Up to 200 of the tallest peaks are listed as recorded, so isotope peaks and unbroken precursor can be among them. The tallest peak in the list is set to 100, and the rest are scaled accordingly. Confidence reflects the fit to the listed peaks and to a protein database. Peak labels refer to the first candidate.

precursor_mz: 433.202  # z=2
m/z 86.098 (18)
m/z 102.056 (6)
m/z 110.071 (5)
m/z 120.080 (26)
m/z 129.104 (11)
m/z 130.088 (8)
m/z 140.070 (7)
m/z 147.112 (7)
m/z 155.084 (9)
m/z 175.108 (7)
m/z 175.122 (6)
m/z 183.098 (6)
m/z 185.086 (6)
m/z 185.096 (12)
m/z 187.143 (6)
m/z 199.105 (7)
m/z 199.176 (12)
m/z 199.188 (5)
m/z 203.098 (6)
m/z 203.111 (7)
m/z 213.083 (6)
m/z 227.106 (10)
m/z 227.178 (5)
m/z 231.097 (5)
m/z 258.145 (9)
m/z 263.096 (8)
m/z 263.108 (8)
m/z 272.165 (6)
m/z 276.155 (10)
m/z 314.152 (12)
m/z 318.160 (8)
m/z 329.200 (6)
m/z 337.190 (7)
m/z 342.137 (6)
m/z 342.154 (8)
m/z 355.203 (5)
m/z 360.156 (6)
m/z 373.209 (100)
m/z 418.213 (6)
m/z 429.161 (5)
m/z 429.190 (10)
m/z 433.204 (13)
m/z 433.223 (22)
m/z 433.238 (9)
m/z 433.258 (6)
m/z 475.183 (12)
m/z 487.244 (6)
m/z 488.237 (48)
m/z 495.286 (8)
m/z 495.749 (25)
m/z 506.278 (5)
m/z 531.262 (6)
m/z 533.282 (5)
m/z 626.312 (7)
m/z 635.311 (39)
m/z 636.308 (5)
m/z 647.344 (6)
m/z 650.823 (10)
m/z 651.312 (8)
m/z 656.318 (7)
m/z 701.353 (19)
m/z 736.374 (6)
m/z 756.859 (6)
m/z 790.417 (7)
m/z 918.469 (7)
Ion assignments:
- 147.112: y_1+
- 276.155: y_2+
- 373.209: y_3+
- 488.237: y_4+
- 635.311: y_5+
- 318.160: y_5++
- 231.097: b_2+
- 129.104: y_1-H2O+
- 130.088: y_1-NH3+
- 258.145: y_2-H2O+
- 355.203: y_3-H2O+
- 213.083: b_2-H2O+
- 360.156: b_3-H2O+
- 475.183: b_4-H2O+
- 102.056: a_1+
- 433.204: prec++
- 120.080: F immonium
Assignment: ETFDPEK
Probability: 99%
Not ruled out: nothing close
PTMs: none
Chemical formula: C38H56N8O15
Theoretical neutral mass: 864.3865 Da
Intensity explained: 44%
Bonds covered: 5 of 6
Neutral mass: 864.389 Da
Residues the ladder does not order: E1-T2

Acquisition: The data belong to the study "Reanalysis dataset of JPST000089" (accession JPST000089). Sample organism: Homo sapiens. Sample conditions: strain: TIG-120; material: dermal fibroblast cells. Cleavage enzyme: trypsin. MS instrument: TripleTOF 5600.